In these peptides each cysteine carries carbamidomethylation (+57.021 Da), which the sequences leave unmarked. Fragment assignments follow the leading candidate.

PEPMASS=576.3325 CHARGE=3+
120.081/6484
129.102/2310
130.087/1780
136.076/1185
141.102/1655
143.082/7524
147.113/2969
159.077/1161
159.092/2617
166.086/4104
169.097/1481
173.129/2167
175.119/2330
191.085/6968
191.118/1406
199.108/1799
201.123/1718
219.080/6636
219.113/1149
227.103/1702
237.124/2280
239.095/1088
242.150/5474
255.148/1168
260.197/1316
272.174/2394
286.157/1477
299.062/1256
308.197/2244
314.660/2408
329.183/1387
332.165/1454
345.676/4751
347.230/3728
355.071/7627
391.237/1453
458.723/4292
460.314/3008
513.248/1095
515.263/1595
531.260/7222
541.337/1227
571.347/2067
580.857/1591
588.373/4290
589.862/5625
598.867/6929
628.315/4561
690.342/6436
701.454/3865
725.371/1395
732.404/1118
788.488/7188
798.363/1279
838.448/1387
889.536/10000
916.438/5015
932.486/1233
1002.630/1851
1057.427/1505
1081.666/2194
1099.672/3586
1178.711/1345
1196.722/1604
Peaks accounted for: y1 = 147.113, y2 = 260.197, y3 = 347.230, y4 = 460.314, y5 = 588.373, y6 = 701.454, y7 = 788.488, y8 = 889.536, y9 = 1002.630, y10 = 1099.672, y11 = 1196.722, y11²⁺ = 598.867, b2 = 219.080, b3 = 332.165, b5 = 531.260, b6 = 628.315, b7 = 725.371, b8 = 838.448, y1-H2O = 129.102, y1-NH3 = 130.087, y5-NH3 = 571.347, y10-H2O = 1081.666, y10-H2O²⁺ = 541.337, y11-H2O = 1178.711, y11-H2O²⁺ = 589.862, b5-H2O = 513.248, a2 = 191.085, int(AP-CO) = 141.102, int(AP) = 169.097, int(SL-CO) = 173.129, int(SL) = 201.123, int(LQ) = 242.150, int(PPL) = 308.197, int(SLQ) = 329.183
Assignment: SMLQAPPLTSLQLSLK
Probability: 99%
Not ruled out: none in contention
Modifications: none; Chemical formula: C77H135N19O23S; Precursor error: +3.3 ppm; Intensity explained: 58%; Bonds covered: 13 of 15; Neutral mass: 1725.976 Da; Order taken from the database: S1-M2, Q4-A5

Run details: Organism(s): Homo sapiens. The peptide ions were fragmented by HCD.